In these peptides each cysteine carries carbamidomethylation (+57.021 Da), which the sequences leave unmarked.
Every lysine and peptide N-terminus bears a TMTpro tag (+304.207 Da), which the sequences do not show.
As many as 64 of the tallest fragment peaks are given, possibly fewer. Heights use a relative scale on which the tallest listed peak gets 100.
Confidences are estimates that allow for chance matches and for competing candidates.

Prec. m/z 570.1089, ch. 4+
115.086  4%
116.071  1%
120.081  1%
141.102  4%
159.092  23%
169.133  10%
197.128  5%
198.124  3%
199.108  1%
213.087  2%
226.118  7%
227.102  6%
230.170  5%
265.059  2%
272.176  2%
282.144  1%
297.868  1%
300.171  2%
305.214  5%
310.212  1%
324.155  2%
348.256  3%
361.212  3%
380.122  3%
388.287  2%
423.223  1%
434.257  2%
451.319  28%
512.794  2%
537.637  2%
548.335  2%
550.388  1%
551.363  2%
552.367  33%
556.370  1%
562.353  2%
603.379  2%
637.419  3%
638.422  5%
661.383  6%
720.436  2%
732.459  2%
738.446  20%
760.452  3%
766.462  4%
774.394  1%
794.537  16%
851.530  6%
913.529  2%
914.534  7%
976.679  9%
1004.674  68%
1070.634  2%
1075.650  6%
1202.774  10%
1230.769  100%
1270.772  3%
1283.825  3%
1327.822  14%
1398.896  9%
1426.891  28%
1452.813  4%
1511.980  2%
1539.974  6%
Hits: {"GKPLPEPVLWTK": "secure, 99%"}
Modified residues: only the fixed ones; Calculated monoisotopic mass: 2276.4078 Da; Explained intensity: 79%; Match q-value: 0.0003; Taxon: Rattus norvegicus; Measured neutral mass: 2276.406 Da
Assignments:
115.086  4% (none)
116.071  1% (none)
120.081  1% (none)
141.102  4% (none)
159.092  23% (imm W)
169.133  10% (internal PV-CO)
197.128  5% (internal PV)
198.124  3% (none)
199.108  1% (internal PE-CO)
213.087  2% (none)
226.118  7% (none)
227.102  6% (internal PE)
230.170  5% (none)
265.059  2% (none)
272.176  2% (internal LW-CO)
282.144  1% (none)
297.868  1% (none)
300.171  2% (internal LW)
305.214  5% (intact tag)
310.212  1% (internal PVL)
324.155  2% (internal PEP)
348.256  3% (none)
361.212  3% (y3-NH3^2+)
380.122  3% (none)
388.287  2% (none)
423.223  1% (internal PEPV)
434.257  2% (none)
451.319  28% (y1)
512.794  2% (none)
537.637  2% (none)
548.335  2% (none)
550.388  1% (none)
551.363  2% (b5^2+)
552.367  33% (y2)
556.370  1% (none)
562.353  2% (none)
603.379  2% (none)
637.419  3% (none)
638.422  5% (none)
661.383  6% (none)
720.436  2% (y3-H2O)
732.459  2% (none)
738.446  20% (y3)
760.452  3% (none)
766.462  4% (none)
774.394  1% (none)
794.537  16% (b2)
851.530  6% (y4)
913.529  2% (none)
914.534  7% (none)
976.679  9% (a4)
1004.674  68% (b4)
1070.634  2% (none)
1075.650  6% (none)
1202.774  10% (a6)
1230.769  100% (b6)
1270.772  3% (none)
1283.825  3% (none)
1327.822  14% (b7)
1398.896  9% (a8)
1426.891  28% (b8)
1452.813  4% (none)
1511.980  2% (a9)
1539.974  6% (b9)

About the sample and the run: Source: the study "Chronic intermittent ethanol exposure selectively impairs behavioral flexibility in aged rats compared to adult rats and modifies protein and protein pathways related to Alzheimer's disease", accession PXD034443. Sampled organism(s): Rattus norvegicus. The protease used was trypsin. The measurements were made on Q Exactive HF.